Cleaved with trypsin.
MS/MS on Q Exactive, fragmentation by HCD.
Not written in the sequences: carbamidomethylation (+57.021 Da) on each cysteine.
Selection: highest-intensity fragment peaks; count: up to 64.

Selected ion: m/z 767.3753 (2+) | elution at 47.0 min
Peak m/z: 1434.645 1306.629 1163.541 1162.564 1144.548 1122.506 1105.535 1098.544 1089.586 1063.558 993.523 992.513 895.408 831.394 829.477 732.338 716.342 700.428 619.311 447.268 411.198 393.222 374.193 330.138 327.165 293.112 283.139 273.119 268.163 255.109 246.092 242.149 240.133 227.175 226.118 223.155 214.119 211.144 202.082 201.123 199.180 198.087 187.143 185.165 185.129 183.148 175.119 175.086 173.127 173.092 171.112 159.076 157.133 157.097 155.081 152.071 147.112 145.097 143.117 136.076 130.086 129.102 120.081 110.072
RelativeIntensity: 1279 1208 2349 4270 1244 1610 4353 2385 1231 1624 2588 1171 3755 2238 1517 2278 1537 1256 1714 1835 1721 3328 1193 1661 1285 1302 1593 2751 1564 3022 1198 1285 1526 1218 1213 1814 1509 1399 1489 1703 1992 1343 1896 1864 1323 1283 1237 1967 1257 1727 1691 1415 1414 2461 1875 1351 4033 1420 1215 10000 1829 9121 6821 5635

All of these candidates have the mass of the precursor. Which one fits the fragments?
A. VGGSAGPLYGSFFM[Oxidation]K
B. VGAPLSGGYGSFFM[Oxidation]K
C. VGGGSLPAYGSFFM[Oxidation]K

Option A.

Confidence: 0.99
Fragment ions: 147.112 [y1]; 732.338 [y6]; 895.408 [y7]; 1105.535 [y9]; 1162.564 [y10]; 1434.645 [y14]; 157.097 [b2]; 214.119 [b3]; 130.086 [y1-NH3]; 1144.548 [y10-H2O]; 283.139 [b4-H2O]; 411.198 [b6-H2O]; 129.102 [a2]; 202.082 [internal GGS]; 226.118 [internal AGP]; 268.163 [internal GPL]; 273.119 [internal GGSA]; 120.081 [F immonium]; 136.076 [Y immonium]